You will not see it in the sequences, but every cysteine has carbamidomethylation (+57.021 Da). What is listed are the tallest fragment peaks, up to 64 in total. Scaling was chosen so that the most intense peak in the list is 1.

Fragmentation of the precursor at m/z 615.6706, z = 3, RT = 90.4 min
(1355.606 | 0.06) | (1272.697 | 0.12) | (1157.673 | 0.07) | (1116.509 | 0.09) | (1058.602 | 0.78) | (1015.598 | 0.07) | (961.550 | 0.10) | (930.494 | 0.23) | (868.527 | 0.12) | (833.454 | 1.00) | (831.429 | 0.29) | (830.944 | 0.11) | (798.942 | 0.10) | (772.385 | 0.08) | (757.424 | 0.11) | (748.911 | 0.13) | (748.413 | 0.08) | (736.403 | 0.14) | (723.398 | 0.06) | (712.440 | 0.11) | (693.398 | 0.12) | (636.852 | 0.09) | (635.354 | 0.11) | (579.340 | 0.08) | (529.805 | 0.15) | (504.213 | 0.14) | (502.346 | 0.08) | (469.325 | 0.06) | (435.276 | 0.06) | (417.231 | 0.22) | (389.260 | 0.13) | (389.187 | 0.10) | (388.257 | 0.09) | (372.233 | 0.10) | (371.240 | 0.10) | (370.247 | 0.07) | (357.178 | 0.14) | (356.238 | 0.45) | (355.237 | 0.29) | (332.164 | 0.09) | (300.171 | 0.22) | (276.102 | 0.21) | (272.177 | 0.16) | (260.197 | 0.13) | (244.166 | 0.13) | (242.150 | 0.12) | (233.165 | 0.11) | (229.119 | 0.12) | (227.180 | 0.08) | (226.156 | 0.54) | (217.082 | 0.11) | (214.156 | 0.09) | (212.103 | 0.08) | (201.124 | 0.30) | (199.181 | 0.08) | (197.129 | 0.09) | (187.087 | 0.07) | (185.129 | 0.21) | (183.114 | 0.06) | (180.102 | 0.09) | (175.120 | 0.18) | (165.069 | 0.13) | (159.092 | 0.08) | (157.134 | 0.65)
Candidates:
  ALM[Oxidation]QLDVPKPTAELFR | very strong
Modified residues: oxidation on M3; Elemental formula: C83H137N21O24S; Monoisotopic mass: 1843.9866 Da; Bond coverage: 12 of 15; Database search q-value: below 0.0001
Ions assigned:
157.13  a(2)
175.12  y(1)
185.13  b(2)
197.13  int. VP
201.12  int. LD-CO
214.16  int. QL-CO
226.16  int. PK
229.12  int. LD
242.15  int. QL
276.10  int. M[Oxidation]Q
332.16  b(3)
357.18  int. QLD
389.19  int. LM[Oxidation]Q
417.23  y(7)++
435.28  y(3)
504.21  int. M[Oxidation]QLD
529.81  y(9)++
579.34  y(10)++
635.35  y(5)
636.85  y(11)++
693.40  y(12)++
736.40  y(6)
748.41  y(13)-H2O++
748.91  y(13)-NH3++
757.42  y(13)++
798.94  y(14)-CH4SO++
830.94  y(14)++
833.45  y(7)
961.55  y(8)
1058.60  y(9)
1157.67  y(10)
1272.70  y(11)

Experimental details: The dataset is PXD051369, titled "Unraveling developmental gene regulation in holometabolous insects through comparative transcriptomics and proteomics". Organism(s): Bombyx mori. The sample: material: whole animal; time: pupa, day 3 post-pupation; stage: pupa. Cleaved with trypsin. MS2 spectra: HCD, acquired on Orbitrap Exploris 480.